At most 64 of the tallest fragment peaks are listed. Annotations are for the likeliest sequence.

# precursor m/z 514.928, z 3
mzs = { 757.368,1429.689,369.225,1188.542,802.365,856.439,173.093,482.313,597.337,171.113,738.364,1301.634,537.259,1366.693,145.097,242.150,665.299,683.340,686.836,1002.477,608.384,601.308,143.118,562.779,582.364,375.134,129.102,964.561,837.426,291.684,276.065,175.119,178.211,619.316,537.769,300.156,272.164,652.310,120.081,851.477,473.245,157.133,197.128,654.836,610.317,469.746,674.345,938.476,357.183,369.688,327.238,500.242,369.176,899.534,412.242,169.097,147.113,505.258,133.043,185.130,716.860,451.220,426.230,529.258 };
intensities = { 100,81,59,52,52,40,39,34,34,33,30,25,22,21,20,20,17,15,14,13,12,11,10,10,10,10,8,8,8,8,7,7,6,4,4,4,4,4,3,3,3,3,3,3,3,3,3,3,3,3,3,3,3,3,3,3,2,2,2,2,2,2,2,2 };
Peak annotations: 175.119 [y1 +R], 665.299 [y6], 802.365 [y7 +H], 451.220 [y8^2 +V], 1002.477 [y9 +T], 537.259 [y10^2 +A], 1188.542 [y11 +D], 1301.634 [y12 +L], 686.836 [y13^2 +A], 1429.689 [y14 +G], 171.113 [b2 +LG], 242.150 [b3 +A], 473.245 [y5-64], 601.308 [y6-64], 738.364 [y7-64], 938.476 [y9-64], 654.836 [y13-64^2], 143.118 [a2], 300.156 [int. ALD]
Assignment: LGALDATVHQSM[+15.9949]AGR (almost certain, 99%)
Explained intensity: 43%
Bond coverage: 10 of 14
From protein: protein disulfide-isomerase (LOC113496778, A0A7E5VUT9)
Residues: 202-216
Taxon: Trichoplusia ni
Measured neutral mass: 1541.762 Da

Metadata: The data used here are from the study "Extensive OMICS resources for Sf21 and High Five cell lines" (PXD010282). Species listed for the study: Spodoptera frugiperda and Trichoplusia ni. Sample details: strain: High Five; material: cells; extract: tryptic peptides, high pH reversed-phase prefractionated; method: MaxQuant Andromeda peak list, HCD FTMS. Protein digestion was performed with trypsin. Processing: isotope clusters collapsed and converted to charge 1; other peaks left as measured.